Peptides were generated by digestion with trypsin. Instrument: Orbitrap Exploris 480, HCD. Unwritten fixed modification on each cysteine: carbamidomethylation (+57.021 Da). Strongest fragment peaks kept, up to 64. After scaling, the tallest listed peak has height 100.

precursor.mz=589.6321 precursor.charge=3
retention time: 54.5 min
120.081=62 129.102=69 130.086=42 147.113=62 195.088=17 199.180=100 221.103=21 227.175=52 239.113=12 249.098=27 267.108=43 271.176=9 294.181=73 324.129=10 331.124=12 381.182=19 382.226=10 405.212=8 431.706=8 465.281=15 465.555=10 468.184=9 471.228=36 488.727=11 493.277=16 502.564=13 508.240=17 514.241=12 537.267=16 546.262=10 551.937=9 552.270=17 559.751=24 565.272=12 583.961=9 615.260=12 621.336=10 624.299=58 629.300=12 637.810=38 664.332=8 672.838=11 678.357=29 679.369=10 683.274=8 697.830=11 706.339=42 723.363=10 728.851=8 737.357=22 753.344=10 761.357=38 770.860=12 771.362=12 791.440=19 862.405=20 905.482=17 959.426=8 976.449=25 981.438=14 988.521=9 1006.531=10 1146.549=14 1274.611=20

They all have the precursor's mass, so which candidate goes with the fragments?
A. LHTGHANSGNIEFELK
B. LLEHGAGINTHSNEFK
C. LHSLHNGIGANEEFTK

The answer is LLEHGAGINTHSNEFK, option B.

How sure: 99%
Peaks accounted for:
| m/z | ion |
|---|---|
| 120.081 | immonium F |
| 129.102 | y1-H2O |
| 130.086 | y1-NH3 |
| 147.113 | y1 |
| 195.088 | int HG |
| 199.180 | a2 |
| 221.103 | int TH-H2O |
| 227.175 | b2 |
| 239.113 | int TH |
| 249.098 | int EH-H2O |
| 267.108 | int EH |
| 294.181 | y2 |
| 324.129 | int EHG |
| 331.124 | int SNE |
| 381.182 | y6²⁺ |
| 405.212 | y3-H2O |
| 431.706 | y7²⁺ |
| 465.281 | a4 |
| 468.184 | int HSNE |
| 471.228 | y13³⁺ |
| 488.727 | y8²⁺ |
| 493.277 | b4 |
| 514.241 | y14³⁺ |
| 537.267 | y4 |
| 551.937 | y15³⁺ |
| 565.272 | y10-NH3²⁺ |
| 583.961 | precursor-NH3³⁺ |
| 621.336 | b6 |
| 624.299 | y5 |
| 629.300 | y12-NH3²⁺ |
| 637.810 | y12²⁺ |
| 672.838 | b13²⁺ |
| 678.357 | b7 |
| 697.830 | y13-NH3²⁺ |
| 706.339 | y13²⁺ |
| 728.851 | b14-NH3²⁺ |
| 737.357 | b14²⁺ |
| 761.357 | y6 |
| 770.860 | y14²⁺ |
| 771.362 | y14²⁺+i |
| 791.440 | b8 |
| 862.405 | y7 |
| 905.482 | b9 |
| 959.426 | y8-NH3 |
| 976.449 | y8 |
| 988.521 | b10-H2O |
| 1006.531 | b10 |
| 1146.549 | y10 |
| 1274.611 | y12 |